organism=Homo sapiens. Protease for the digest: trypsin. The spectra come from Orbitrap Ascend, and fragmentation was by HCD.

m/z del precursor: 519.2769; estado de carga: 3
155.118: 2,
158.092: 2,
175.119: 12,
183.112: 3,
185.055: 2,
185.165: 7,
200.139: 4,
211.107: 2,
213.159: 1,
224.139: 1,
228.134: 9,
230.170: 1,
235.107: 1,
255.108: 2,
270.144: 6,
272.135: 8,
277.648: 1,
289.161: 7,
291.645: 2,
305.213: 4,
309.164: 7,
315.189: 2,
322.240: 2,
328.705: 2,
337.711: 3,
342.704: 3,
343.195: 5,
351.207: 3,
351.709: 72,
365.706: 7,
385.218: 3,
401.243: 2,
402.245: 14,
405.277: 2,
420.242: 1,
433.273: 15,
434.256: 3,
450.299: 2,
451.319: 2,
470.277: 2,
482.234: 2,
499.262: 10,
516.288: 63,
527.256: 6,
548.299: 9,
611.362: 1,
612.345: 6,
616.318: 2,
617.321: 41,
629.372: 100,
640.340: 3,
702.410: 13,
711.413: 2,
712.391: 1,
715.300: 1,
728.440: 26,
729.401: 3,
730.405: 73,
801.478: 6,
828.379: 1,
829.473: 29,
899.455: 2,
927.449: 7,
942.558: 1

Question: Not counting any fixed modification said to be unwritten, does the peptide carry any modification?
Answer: Yes (a TMTpro tag on the N-terminus and phosphorylation on S3).

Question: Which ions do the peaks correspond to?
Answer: 158.092: y1-NH3 | 175.119: y1 | 185.165: int(LV-CO) | 200.139: int(IN-CO) | 213.159: int(LV) | 228.134: int(IN) | 272.135: y2-NH3 | 289.161: y2 | 305.213: cleaved tag | 315.189: y5^2 | 385.218: y3-NH3 | 402.245: y3 | 405.277: a1 | 433.273: b1 | 499.262: y4-NH3 | 516.288: y4 | 548.299: b2 | 612.345: y5-NH3 | 617.321: b3-H3PO4 | 629.372: y5 | 711.413: y6-NH3 | 715.300: b3 | 728.440: y6 | 730.405: b4-H3PO4 | 828.379: b4 | 829.473: b5-H3PO4 | 899.455: a5 | 927.449: b5 | 942.558: b6-H3PO4

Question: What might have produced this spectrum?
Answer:
  (+304.21)-QDS(+79.97)LVINLNR, 99%

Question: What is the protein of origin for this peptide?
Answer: FACT complex subunit SPT16 (SUPT16H, Q9Y5B9), residues 648 to 657.

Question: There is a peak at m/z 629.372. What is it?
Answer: That's y5 at m/z 629.372, in other words the last 5 residues (INLNR), charge 1+.

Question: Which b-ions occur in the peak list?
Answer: b1, b2, b3, b4 and b5.

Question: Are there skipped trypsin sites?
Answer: No missed cleavages.